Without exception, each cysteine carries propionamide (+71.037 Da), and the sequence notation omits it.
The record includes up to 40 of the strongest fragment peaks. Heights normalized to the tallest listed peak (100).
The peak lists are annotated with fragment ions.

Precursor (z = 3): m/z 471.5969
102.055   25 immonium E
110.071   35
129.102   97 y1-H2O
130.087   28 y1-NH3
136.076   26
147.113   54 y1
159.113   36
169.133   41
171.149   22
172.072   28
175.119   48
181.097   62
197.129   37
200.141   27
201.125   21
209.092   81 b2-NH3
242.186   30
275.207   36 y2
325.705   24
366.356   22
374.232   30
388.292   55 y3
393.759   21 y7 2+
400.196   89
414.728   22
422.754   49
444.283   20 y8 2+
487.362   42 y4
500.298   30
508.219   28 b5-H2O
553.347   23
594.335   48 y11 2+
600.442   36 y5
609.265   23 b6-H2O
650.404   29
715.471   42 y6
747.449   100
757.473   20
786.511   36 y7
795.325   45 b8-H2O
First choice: QPGNETADIVLKK (prob. 99%)
Modifications: none
Formula: C61H105N17O21
Precursor error: +1.3 ppm
Bonds covered: 9 of 12
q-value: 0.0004
Residues the ladder does not order: Q1-P2, G3-E5

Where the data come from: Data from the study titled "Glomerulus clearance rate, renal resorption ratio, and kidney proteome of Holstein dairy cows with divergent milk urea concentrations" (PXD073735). The sample comes from Bos taurus. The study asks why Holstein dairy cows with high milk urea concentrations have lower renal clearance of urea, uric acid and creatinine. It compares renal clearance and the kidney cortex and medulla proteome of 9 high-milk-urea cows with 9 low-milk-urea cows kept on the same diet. The protease here was trypsin. MS instrument: Q Exactive HF.